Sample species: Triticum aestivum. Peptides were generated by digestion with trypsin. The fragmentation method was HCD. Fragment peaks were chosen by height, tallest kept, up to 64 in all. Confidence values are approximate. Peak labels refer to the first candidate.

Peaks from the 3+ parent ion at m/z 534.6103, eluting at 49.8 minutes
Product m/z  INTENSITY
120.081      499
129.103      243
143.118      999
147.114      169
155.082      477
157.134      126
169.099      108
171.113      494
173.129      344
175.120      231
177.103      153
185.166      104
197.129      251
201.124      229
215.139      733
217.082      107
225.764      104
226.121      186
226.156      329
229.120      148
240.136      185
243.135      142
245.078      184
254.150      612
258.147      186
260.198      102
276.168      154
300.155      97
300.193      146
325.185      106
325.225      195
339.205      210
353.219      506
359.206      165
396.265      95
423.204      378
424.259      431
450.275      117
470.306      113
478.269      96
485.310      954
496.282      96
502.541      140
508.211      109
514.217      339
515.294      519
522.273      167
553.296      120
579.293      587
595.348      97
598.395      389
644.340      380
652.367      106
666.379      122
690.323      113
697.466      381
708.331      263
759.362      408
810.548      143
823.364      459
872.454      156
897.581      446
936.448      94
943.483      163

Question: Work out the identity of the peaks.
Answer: 175.120: y1, 276.168: y2, 423.204: y3, 522.273: y4, 579.293: y5, 708.331: y6, 823.364: y7, 936.448: y8, 243.135: b2, 496.282: b5, 595.348: b6, 666.379: b7, 359.206: y3-CH4SO, 515.294: y5-CH4SO, 644.340: y6-CH4SO, 690.323: y6-H2O, 759.362: y7-CH4SO, 872.454: y8-CH4SO, 943.483: y9-CH4SO, 478.269: b5-H2O, 215.139: a2, 254.150: internal PGV, 300.155: internal ALD, 353.219: internal PGVV, 424.259: internal PGVVA

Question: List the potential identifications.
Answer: ELPGVVALDEGVM(ox)TR (prob. 99%)
Probably co-isolated: AVSLVLPQLK, 2+, precursor 534.34. Ions: 147.114: y1, 171.113: b2, 258.147: b3, 260.198: y2, 485.310: y4, 598.395: y5, 697.466: y6, 810.548: y7, 897.581: y8